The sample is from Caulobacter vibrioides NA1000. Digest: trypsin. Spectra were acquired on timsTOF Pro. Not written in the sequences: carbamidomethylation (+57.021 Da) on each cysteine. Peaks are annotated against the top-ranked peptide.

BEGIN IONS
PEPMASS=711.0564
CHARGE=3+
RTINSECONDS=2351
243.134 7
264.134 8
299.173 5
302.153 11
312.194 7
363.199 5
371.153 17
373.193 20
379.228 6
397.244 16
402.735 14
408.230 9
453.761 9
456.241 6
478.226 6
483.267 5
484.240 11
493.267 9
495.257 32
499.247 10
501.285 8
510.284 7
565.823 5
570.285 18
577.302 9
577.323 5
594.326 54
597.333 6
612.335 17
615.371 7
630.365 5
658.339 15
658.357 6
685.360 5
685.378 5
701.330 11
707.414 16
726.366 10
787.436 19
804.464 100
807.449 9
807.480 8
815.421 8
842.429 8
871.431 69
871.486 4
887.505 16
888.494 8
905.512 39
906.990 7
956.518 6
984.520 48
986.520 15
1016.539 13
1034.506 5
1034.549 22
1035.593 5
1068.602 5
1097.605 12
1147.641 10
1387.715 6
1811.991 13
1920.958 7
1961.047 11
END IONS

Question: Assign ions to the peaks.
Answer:
408.230	y3
495.257	y4
594.326	y5
707.414	y6
804.464	y7
402.735	y7(2+)
905.512	y8
1034.549	y9
1147.641	y10
1961.047	y18
302.153	b3
373.193	b4
501.285	b5
685.378	b7
871.431	b9
984.520	b10
1097.605	b11
478.226	y4-NH3
577.302	y5-NH3
787.436	y7-NH3
887.505	y8-H2O
888.494	y8-NH3
1016.539	y9-H2O
871.486	y16-NH3(2+)
1811.991	y17-H2O
906.990	y17-NH3(2+)
243.134	EI internal
312.194	TPI internal
397.244	PIVS internal
484.240	PSGEI internal
658.357	PIVSNF internal

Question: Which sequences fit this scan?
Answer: GLMAKPSGEIIETPIVSNFK 0.99